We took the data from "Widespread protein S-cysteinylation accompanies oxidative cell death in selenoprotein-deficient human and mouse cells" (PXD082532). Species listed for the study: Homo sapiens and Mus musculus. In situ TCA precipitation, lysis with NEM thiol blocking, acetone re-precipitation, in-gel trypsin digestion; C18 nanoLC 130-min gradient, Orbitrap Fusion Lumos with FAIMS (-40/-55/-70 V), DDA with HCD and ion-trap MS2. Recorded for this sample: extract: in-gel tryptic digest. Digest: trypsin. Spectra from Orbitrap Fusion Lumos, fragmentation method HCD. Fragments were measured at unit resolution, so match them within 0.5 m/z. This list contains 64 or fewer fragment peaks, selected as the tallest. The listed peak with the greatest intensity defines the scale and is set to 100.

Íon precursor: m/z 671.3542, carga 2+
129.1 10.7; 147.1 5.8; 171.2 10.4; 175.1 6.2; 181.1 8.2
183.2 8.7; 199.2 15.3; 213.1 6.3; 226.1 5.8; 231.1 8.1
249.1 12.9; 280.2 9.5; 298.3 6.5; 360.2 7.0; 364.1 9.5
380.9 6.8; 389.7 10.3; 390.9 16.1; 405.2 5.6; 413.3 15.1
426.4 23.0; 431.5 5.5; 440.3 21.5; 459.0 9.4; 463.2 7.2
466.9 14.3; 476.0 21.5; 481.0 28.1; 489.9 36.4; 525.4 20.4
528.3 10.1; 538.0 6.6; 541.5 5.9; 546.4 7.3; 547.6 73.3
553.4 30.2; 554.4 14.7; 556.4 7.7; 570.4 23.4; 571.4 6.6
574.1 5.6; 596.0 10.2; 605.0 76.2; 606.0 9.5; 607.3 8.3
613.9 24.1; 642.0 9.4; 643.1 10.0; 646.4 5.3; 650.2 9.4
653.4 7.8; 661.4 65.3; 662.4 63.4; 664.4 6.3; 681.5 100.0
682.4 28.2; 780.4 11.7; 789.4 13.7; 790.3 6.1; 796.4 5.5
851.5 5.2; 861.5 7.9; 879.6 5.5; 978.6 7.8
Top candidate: [Delta:H(2)C(2)]-RGVTIKPTVDDD (tentative)
Measured neutral mass: 1340.694 Da
Peak identities: [(183.2, "b1"), (231.1, "y2-H2O"), (249.1, "y2"), (364.1, "y3"), (440.3, "b4"), (463.2, "y4"), (489.9, "b9^2+"), (525.4, "a5"), (547.6, "b10^2+"), (553.4, "b5"), (554.4, "b5 isotope"), (605.0, "b11^2+"), (653.4, "a6"), (661.4, "y6"), (664.4, "b6-NH3"), (681.5, "b6"), (682.4, "b6 isotope"), (789.4, "y7"), (790.3, "y7 isotope"), (851.5, "a8"), (861.5, "b8-H2O"), (879.6, "b8"), (978.6, "b9")]